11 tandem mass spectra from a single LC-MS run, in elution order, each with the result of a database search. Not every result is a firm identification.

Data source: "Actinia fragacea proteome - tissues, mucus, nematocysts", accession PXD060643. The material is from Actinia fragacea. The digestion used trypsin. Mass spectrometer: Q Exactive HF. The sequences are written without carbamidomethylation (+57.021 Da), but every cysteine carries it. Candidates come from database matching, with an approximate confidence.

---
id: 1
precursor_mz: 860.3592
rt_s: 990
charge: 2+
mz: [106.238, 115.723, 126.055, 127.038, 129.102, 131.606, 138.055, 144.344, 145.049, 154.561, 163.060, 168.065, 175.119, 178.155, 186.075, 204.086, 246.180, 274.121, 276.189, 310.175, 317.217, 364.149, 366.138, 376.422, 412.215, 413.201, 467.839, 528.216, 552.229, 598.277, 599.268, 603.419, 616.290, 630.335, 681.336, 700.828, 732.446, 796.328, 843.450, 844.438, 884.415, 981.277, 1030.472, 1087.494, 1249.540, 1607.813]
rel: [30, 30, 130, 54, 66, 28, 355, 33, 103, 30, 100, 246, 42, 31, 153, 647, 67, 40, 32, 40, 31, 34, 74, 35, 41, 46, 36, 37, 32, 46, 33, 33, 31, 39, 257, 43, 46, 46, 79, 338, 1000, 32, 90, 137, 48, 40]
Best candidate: unassigned
Measured neutral mass: 1718.704 Da

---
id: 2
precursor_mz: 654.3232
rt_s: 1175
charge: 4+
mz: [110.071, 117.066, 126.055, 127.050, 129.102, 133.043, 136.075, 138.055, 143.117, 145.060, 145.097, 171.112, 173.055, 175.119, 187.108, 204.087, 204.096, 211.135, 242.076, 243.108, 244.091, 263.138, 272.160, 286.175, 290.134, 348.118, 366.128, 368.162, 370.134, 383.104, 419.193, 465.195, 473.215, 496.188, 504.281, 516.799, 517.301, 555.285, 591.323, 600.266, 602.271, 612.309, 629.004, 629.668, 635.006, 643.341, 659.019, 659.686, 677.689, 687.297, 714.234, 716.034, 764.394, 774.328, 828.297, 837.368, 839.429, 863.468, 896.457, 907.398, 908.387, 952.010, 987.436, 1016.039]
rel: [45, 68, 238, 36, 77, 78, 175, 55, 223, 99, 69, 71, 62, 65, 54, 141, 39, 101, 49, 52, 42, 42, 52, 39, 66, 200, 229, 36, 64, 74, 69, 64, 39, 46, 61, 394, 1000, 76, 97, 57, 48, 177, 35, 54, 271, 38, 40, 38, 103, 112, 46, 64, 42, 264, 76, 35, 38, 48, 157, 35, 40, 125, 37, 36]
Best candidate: unidentified
Measured neutral mass: 2613.264 Da

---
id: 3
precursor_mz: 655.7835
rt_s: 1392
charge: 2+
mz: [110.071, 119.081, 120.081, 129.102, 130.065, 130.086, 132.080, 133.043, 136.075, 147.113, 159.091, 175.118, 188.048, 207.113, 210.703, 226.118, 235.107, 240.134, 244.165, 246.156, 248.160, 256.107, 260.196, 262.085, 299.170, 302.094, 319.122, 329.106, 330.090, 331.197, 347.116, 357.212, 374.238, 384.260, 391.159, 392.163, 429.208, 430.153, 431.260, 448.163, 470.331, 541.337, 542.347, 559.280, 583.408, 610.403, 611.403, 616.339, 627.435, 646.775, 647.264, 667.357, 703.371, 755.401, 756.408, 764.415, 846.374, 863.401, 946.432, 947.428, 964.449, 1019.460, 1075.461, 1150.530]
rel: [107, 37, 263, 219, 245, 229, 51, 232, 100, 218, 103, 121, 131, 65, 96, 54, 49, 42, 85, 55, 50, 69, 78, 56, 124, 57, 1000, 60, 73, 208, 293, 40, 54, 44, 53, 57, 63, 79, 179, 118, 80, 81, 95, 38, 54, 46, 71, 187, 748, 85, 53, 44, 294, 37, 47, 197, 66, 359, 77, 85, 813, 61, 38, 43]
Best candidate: unidentified
Measured neutral mass: 1309.552 Da

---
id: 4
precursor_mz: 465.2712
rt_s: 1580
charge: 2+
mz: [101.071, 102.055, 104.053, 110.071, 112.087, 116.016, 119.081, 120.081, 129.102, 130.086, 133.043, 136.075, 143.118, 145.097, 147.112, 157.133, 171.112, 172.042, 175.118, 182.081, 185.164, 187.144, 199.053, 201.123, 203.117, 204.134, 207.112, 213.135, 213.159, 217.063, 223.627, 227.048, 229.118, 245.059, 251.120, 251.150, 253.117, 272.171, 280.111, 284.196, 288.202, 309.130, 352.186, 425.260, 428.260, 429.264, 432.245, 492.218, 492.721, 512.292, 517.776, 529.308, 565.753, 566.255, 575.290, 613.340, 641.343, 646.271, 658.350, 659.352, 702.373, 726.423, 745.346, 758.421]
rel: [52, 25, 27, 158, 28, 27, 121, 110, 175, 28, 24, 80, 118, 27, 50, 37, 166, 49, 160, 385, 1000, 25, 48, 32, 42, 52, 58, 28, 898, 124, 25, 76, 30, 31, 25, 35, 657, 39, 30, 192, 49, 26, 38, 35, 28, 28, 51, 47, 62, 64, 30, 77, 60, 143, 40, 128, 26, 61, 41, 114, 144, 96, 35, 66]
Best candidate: unassigned
Measured neutral mass: 928.528 Da

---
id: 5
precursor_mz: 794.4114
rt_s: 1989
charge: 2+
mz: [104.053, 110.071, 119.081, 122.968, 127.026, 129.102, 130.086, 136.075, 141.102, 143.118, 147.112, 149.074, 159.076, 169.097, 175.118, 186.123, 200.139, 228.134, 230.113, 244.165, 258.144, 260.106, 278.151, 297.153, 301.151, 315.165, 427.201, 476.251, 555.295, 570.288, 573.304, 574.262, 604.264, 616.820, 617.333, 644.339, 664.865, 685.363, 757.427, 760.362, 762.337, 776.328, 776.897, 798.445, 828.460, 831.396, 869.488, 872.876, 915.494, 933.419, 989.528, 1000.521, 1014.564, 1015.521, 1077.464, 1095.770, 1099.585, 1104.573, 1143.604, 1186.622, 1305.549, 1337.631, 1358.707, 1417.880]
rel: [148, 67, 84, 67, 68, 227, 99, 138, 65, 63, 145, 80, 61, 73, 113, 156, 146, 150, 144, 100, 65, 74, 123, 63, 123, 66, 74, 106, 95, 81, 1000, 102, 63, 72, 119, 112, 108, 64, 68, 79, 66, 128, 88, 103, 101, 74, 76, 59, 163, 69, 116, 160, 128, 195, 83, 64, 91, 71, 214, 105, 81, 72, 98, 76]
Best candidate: TQATSVMALQGQQPK
Estimated confidence: very high, 99%
Alternative assignments: -
Chemical formula: C66H114N20O23S
Theoretical neutral mass: 1586.8086 Da
Bond coverage: 10 of 14
Measured neutral mass: 1586.808 Da
Ions assigned:
104.053	imm. M
129.102	y1-H2O
130.086	y1-NH3
147.112	y1
230.113	b2
244.165	y2
301.151	b3
570.288	b6-H2O
644.339	y12^2
685.363	y6
798.445	y7
869.488	y8
1000.521	y9
1099.585	y10
1186.622	y11
1358.707	y13

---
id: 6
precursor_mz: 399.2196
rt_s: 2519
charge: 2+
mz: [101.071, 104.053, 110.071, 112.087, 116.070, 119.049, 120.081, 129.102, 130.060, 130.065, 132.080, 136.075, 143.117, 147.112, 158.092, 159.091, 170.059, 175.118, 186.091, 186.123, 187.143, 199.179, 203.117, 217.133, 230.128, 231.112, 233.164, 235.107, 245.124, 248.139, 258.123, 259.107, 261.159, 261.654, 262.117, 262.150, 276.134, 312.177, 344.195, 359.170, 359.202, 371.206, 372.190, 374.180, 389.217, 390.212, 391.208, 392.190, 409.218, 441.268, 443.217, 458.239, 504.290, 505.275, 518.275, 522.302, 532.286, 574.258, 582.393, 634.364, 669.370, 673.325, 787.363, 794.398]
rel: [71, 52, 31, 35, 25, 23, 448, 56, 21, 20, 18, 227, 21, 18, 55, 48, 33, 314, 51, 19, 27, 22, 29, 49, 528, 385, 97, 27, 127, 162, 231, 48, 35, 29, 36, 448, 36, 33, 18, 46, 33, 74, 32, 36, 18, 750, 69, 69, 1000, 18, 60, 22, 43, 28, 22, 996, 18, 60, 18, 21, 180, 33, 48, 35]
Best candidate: unassigned
Measured neutral mass: 796.425 Da

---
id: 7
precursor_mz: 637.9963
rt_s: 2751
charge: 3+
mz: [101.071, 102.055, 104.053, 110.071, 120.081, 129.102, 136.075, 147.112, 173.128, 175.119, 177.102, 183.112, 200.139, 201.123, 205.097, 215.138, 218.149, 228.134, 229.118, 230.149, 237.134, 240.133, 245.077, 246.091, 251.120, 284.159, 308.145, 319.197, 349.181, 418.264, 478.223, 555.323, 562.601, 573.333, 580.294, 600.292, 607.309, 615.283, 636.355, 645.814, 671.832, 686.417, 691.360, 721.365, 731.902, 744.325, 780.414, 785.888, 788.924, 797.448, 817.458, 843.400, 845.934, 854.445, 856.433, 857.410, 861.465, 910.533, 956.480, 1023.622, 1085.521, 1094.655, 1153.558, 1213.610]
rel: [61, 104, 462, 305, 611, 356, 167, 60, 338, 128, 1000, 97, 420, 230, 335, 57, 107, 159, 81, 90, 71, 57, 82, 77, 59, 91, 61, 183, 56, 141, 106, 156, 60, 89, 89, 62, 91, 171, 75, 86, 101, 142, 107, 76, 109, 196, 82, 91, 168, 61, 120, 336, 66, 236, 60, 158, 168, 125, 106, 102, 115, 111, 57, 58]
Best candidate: GFMNSSGHAILEIHVTKA
Estimated confidence: very high, 99%
Alternative assignments: -
Chemical formula: C84H134N24O25S
Theoretical neutral mass: 1910.9673 Da
Bond coverage: 11 of 17
Measured neutral mass: 1910.967 Da
Ions assigned:
102.055	imm. E
104.053	imm. M
110.071	imm. H
120.081	imm. F
177.102	a2
200.139	y2-H2O
201.123	y2-NH3
205.097	b2
218.149	y2
230.149	internal TK
237.134	internal HV
246.091	internal MN
308.145	a3
319.197	y3
418.264	y4
555.323	y5
636.355	y12-NH3^2
731.902	y14^2
788.924	y15^2
797.448	y7
845.934	y16-NH3^2
854.445	y16^2
910.533	y8
1023.622	y9
1094.655	y10

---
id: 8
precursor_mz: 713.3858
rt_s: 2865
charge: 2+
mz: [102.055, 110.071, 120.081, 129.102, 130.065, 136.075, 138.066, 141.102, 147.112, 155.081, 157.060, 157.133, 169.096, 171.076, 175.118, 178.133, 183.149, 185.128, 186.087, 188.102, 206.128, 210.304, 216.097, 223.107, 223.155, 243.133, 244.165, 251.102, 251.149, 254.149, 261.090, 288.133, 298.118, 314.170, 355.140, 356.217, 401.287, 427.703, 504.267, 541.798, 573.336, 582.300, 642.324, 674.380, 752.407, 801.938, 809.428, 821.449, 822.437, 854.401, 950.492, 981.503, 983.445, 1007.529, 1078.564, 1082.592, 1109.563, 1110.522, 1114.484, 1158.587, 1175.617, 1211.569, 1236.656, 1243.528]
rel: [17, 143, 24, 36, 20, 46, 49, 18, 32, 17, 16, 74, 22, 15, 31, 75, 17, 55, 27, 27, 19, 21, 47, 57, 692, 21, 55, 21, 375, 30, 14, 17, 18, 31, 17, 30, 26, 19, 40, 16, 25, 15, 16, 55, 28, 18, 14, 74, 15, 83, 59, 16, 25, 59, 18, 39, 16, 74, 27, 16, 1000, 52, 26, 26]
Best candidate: unassigned
Measured neutral mass: 1424.757 Da
A peptide near this m/z would explain some peaks: AIEMEPDNAFYK (2+), giving y1 147.112, b2 185.128, b3 314.170, y5 642.324, y7 854.401, y8 983.445, y9 1114.484, y10 1243.528

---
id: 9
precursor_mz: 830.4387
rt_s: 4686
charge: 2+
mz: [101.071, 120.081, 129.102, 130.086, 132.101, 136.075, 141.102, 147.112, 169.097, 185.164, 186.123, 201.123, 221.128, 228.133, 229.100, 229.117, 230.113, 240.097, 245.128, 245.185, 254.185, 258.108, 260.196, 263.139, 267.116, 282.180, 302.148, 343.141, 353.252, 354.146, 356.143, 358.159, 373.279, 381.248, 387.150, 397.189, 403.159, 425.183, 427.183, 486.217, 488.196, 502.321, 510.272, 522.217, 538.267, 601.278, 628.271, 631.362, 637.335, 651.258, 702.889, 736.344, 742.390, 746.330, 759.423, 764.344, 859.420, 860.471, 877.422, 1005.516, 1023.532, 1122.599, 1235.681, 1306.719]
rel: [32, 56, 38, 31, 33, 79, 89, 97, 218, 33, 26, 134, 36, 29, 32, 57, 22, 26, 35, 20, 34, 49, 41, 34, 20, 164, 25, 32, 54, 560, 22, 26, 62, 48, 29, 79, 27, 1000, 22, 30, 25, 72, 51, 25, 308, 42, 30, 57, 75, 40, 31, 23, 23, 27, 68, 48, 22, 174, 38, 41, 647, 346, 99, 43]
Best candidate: not identified
Measured neutral mass: 1658.863 Da

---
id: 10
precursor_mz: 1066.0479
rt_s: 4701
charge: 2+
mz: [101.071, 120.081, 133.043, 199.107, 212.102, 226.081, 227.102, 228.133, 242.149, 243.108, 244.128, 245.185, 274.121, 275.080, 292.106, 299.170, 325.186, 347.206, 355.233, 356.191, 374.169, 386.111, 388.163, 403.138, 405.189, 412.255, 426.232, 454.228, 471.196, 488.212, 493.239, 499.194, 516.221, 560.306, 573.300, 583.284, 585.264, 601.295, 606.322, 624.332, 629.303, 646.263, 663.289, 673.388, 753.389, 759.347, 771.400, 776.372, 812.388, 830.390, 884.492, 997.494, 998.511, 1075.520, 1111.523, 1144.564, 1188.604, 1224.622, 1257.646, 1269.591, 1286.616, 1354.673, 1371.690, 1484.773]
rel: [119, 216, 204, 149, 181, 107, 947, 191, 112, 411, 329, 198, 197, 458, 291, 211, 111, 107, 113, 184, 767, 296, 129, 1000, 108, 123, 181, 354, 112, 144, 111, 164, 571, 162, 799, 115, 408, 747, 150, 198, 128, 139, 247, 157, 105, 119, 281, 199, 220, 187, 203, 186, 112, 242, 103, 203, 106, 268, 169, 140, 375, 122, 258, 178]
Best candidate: no peptide assigned
Measured neutral mass: 2130.081 Da

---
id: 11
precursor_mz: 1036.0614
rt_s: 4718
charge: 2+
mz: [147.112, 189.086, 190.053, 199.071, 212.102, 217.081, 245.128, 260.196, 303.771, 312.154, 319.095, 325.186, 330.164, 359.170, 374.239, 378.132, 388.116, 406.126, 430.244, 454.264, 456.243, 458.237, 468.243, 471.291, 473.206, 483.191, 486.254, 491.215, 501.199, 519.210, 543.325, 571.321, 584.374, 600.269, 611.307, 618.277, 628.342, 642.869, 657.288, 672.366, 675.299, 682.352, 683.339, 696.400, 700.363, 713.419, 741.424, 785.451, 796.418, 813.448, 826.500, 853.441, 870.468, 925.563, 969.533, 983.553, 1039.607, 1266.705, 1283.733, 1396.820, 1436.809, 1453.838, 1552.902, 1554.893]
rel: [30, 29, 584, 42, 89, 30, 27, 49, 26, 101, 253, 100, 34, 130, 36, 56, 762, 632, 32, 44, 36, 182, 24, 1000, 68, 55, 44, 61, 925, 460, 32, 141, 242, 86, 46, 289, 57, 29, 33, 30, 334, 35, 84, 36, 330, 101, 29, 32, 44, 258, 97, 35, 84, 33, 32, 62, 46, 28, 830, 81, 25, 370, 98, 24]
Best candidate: [+42.0106]-M[+15.9949]ESLVGLPFNVLEIPNLK
Estimated confidence: very high, 99%
Alternative assignments: -
Chemical formula: C95H155N21O28S
Theoretical neutral mass: 2070.1071 Da
Bond coverage: 16 of 17
Measured neutral mass: 2070.108 Da
Ions assigned:
147.112	y1
189.086	internal ES-CO
190.053	b1
199.071	internal ES-H2O
212.102	internal PN
217.081	internal ES
245.128	internal PF
260.196	y2
312.154	internal ESL-H2O
319.095	b2
325.186	internal IPN
330.164	internal ESL
359.170	internal PFN
374.239	y3
378.132	a3
388.116	b3-H2O
406.126	b3
454.264	y4-NH3
456.243	internal NVLE
458.237	internal PFNV
471.291	y4
491.215	a4
501.199	b4-H2O
519.210	b4
571.321	internal PFNVL
584.374	y5
600.269	b5-H2O
618.277	b5
657.288	b6-H2O
675.299	b6
700.363	internal PFNVLE
713.419	y6
826.500	y7
925.563	y8
1039.607	y9
1266.705	y11-NH3
1283.733	y11
1396.820	y12
1436.809	y13-NH3
1453.838	y13
1552.902	y14